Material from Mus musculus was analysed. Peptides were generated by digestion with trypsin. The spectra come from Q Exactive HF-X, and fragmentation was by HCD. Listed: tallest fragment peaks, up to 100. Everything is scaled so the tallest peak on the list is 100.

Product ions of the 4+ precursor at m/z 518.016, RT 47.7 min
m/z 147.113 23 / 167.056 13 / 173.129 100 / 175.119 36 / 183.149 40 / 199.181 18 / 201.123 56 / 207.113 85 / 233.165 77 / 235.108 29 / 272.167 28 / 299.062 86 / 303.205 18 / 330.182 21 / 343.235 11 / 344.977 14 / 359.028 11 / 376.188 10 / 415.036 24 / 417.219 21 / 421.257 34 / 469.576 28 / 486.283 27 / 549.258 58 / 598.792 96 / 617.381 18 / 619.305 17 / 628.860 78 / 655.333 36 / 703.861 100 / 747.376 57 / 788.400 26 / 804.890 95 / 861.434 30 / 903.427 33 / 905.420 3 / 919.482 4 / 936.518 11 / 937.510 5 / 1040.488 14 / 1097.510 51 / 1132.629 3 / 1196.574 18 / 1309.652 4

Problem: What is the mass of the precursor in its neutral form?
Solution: 2068.035 Da, calculated as (m/z − 1.00728) × 4.

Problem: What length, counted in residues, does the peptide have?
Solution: The peptide has 18 residues.

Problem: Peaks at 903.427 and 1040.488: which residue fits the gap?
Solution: The observed gap, 137.061, agrees with the residue mass of histidine (H), 137.059.

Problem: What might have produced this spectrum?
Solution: LSFIDSPIVGHDNKENQR - high, 99%

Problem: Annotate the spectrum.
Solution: 703.861 y12(2+), 173.129 a2, 598.792 y10(2+), 804.890 y14(2+), 207.113 internal SF-CO, 549.258 y9(2+), 747.376 y13(2+), 201.123 b2, 1097.510 y9, 175.119 y1, 655.333 y11(2+), 903.427 y7, 861.434 y15(2+), 235.108 internal SF, 469.576 y12(3+), 788.400 y6, 330.182 b3-H2O, 417.219 y3, 1196.574 y10, 1040.488 y8, 376.188 internal FID, 1309.652 y11
Probably mixed in: HLGLPVFNTVKEAK/3 at m/z 518.30, with 147.113 y1, 421.257 b4, 617.381 b6, 936.518 y8, 1132.629 y10